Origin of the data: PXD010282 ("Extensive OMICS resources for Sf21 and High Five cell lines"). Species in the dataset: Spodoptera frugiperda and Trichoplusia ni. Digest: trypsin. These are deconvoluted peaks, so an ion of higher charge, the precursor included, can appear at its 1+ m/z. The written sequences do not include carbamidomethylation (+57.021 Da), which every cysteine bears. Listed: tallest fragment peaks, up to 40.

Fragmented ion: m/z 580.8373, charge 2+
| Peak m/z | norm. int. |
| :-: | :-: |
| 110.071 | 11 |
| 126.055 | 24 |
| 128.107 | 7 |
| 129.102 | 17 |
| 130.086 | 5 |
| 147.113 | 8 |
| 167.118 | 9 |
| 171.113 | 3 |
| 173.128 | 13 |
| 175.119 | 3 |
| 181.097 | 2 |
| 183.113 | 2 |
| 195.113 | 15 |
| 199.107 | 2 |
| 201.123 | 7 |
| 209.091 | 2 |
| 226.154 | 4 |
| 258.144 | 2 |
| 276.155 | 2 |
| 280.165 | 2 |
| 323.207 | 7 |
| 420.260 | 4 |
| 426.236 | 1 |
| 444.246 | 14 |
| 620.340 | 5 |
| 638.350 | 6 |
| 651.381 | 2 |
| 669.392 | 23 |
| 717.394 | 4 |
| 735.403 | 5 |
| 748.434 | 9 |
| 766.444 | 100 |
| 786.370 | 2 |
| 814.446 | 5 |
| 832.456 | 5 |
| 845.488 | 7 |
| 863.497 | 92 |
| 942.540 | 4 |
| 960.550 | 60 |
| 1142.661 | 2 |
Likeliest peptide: VTPPPPKPAEK - secure, 99%
Mods: none
Calculated monoisotopic mass: 1159.6601 Da
Precursor mass error: -0.1 ppm
Intensity explained: 85%
Backbone bonds with an ion: 7 of 10
Neutral mass: 1159.660 Da
Order not shown by the fragments: V1-T2, P6-K7, P8-A9
Peak assignments: 147.113 (y1 +K), 276.155 (y2 +E), 444.246 (y4 +PA), 669.392 (y6 +PK), 766.444 (y7 +P), 863.497 (y8 +P), 960.550 (y9 +P), 201.123 (b2 +VT), 129.102 (y1-H2O), 130.086 (y1-NH3), 258.144 (y2-H2O), 426.236 (y4-H2O), 651.381 (y6-H2O), 748.434 (y7-H2O), 845.488 (y8-H2O), 942.540 (y9-H2O), 183.113 (b2-H2O), 280.165 (b3-H2O), 173.128 (a2), 167.118 (PP-CO internal), 171.113 (TP-CO internal), 181.097 (TP-H2O internal), 195.113 (PP internal), 199.107 (TP internal), 226.154 (PK internal), 323.207 (PPK internal), 420.260 (PPPK internal), 620.340 (PPKPAE internal)